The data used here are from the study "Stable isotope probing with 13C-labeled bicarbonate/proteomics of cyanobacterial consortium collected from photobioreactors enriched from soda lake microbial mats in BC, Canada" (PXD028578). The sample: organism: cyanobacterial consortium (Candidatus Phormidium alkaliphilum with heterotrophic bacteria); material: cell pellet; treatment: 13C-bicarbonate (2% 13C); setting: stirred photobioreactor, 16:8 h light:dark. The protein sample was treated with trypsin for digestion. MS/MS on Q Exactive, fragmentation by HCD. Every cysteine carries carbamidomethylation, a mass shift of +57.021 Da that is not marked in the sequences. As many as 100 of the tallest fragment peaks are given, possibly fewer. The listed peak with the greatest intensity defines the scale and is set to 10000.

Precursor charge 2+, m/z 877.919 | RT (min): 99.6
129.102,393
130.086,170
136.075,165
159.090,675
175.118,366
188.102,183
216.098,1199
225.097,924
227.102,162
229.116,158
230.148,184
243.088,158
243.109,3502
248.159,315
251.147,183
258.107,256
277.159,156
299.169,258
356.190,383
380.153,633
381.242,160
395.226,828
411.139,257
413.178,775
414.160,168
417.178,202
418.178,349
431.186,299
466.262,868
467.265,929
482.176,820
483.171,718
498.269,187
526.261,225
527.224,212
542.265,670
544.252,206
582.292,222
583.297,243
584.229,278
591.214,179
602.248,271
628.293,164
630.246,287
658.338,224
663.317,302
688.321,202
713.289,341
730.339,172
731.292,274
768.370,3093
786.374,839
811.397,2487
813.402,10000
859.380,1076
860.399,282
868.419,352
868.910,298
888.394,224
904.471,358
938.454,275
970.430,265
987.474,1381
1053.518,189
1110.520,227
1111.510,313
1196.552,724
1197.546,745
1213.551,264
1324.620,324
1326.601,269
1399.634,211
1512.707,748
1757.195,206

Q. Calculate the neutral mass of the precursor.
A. From (m/z − 1.00728) × 2 we get 1753.823 Da.

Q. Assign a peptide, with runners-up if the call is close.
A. NTNTKEEAVPEWLHS
Posterior probability: 99%

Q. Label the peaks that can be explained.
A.
* 243.109 = y2
* 768.370 = y6
* 987.474 = b9
* 216.098 = b2
* 225.097 = y2-18
* 413.178 = b4-18
* 1512.707 = b13
* 1197.546 = y10 M+1
* 1196.552 = y10
* 159.090 = Imm-W
* 542.265 = y4
* 356.190 = y3
* 1324.620 = y11
* 663.317 = PEWLH internal
* 431.186 = b4
* 868.910 = p-18^2+
* 860.399 = a8
* 938.454 = y8
* 970.430 = b9-17
* 1213.551 = b11
* 526.261 = PEWL internal
* 888.394 = b8
* 1399.634 = b12
* 688.321 = b6
* 188.102 = a2
* 414.160 = b4-17

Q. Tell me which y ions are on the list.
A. y2, y3, y4, y6, y8, y10 and y11.